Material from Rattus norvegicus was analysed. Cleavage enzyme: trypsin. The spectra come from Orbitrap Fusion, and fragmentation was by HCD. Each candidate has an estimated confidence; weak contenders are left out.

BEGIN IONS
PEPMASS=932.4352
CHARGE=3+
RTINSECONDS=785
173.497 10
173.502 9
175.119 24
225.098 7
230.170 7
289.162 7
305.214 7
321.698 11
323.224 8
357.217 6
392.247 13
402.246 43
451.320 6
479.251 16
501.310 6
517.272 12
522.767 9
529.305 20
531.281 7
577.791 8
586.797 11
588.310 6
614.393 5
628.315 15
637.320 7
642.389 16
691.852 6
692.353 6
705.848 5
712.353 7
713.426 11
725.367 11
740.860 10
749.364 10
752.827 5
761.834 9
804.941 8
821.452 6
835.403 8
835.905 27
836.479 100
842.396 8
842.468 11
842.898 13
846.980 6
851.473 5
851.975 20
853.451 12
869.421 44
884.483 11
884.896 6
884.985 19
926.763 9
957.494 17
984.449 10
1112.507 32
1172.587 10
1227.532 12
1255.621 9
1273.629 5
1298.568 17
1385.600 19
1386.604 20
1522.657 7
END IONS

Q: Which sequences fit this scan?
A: (+304.21)-SHLAEDSQTHSADGADGSHADLNR
ID confidence: 99%
Not ruled out: none in contention

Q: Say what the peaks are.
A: 175.119 y1, 289.162 y2, 402.246 y3, 517.272 y4, 588.310 y5, 725.367 y6, 869.421 y8, 984.449 y9, 1112.507 y11, 1227.532 y12, 1298.568 y13, 1385.600 y14, 1522.657 y15, 761.834 y15^2, 392.247 b1, 529.305 b2, 642.389 b3, 321.698 b3^2, 713.426 b4, 357.217 b4^2, 842.468 b5, 957.494 b6, 479.251 b6^2, 522.767 b7^2, 1172.587 b8, 586.797 b8^2, 1273.629 b9, 637.320 b9^2, 705.848 b10^2, 749.364 b11^2, 842.396 b13^2, 752.827 y15-H2O^2, 577.791 b8-H2O^2, 1255.621 b9-H2O, 628.315 b9-H2O^2, 501.310 a2, 614.393 a3, 926.763 precursor-NH3^3, 225.098 int(HS), 305.214 tag ion, 842.898 b13^2 13C, 1386.604 y14 13C

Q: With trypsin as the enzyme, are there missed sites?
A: No missed cleavages.

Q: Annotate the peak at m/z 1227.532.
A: m/z 1227.532 is identified as y12, representing the last 12 residues (DGADGSHADLNR), charge 1+.

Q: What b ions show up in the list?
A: b1, b2, b3, b4, b5, b6, b7, b8, b9, b10, b11 and b13.

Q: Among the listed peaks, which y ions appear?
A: y1, y2, y3, y4, y5, y6, y8, y9, y11, y12, y13, y14 and y15.